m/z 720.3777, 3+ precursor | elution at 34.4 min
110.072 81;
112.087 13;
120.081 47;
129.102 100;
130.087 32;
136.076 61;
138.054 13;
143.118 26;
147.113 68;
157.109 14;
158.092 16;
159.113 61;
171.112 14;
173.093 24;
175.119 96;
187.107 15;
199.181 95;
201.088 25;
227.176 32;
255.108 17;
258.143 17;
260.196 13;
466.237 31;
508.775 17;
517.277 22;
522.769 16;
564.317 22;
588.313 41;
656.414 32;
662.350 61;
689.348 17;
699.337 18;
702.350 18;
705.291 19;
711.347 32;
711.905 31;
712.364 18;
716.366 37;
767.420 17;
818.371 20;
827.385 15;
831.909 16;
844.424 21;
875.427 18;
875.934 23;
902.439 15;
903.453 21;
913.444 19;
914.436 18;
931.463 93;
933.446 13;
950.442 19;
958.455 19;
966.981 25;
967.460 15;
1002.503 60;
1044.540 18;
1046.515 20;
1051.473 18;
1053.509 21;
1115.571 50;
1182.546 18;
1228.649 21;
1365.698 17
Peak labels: 175.12 [y1], 517.28 [y4], 588.31 [y5], 716.37 [y6], 844.42 [y7], 1002.50 [y9], 1115.57 [y10], 1365.70 [y12], 966.98 [y17^2], 227.18 [b2], 931.46 [b8], 466.24 [b8^2], 1044.54 [b9], 522.77 [b9^2], 1228.65 [b11], 157.11 [y1-H2O], 158.09 [y1-NH3], 699.34 [y6-NH3], 827.39 [y7-NH3], 914.44 [y8-NH3], 958.46 [y17-NH3^2], 913.44 [b8-H2O], 199.18 [a2], 110.07 [H immonium], 112.09 [R-NH3 immonium]
Proposed peptide: LLEDVHSHILASQQANLDR - 0.99
Molecular formula: C92H151N29O31
Calculated mass: 2158.1131 Da
Intensity explained: 46%
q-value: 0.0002
Order taken from the database: E3-S7, N16-D18

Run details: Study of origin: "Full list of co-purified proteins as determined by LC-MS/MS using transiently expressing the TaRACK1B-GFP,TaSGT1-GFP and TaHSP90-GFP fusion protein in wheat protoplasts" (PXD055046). Sample origin: Triticum aestivum. The sample: material: protoplasts; genotype: transient expression of TaSGT1-GFP; treatment: bait TaSGT1-GFP; time: 16 h after transfection; extract: immunoprecipitation eluate. Digestion protease: trypsin. For these spectra the fragmentation method was HCD.